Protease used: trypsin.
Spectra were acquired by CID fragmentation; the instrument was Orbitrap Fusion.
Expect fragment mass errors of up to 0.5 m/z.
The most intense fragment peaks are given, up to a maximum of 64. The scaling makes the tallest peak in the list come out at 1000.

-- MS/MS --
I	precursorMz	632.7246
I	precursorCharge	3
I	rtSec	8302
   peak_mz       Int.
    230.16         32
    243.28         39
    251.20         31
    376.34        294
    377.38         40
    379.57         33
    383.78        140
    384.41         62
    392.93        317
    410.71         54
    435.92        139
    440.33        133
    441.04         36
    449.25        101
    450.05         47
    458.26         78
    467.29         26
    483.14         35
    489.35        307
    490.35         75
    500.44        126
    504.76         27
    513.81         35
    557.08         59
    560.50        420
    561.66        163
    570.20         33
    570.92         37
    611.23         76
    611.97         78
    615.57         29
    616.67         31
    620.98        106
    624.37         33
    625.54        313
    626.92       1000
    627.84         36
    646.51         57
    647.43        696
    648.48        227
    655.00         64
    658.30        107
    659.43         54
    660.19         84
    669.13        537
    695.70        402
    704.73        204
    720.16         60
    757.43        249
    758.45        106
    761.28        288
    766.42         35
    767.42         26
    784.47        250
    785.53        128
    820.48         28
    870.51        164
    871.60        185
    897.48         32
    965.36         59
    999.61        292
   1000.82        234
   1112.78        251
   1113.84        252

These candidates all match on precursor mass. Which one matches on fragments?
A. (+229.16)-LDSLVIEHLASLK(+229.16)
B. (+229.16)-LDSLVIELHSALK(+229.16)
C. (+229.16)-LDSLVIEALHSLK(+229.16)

The answer is B, (+229.16)-LDSLVIELHSALK(+229.16). Matching the b and y ions to the spectrum gives 16 for A, 21 for B and 14 for C.

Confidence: 0.99
Assigned peaks:
y1 376.34
y1 isotope 377.38
y5^2 392.93
b6^2 435.92
b2-H2O or y6-H2O^2 440.33
y6^2 449.25
b2 458.26
y2 489.35
y2 isotope 490.35
b7^2 500.44
y7-H2O^2 504.76
y7^2 513.81
b8^2 557.08
y3 560.50
y3 isotope 561.66
b9^2 625.54
parent-H2O^3 626.92
y4 647.43
y4 isotope 648.48
b4 658.30
b4 isotope 659.43
b10^2 669.13
b11^2 704.73
y11^2 720.16
b5 757.43
b5 isotope 758.45
b12^2 761.28
y5-H2O 766.42
y5 784.47
y5 isotope 785.53
b6 870.51
y6 897.48
b7 999.61
b8 1112.78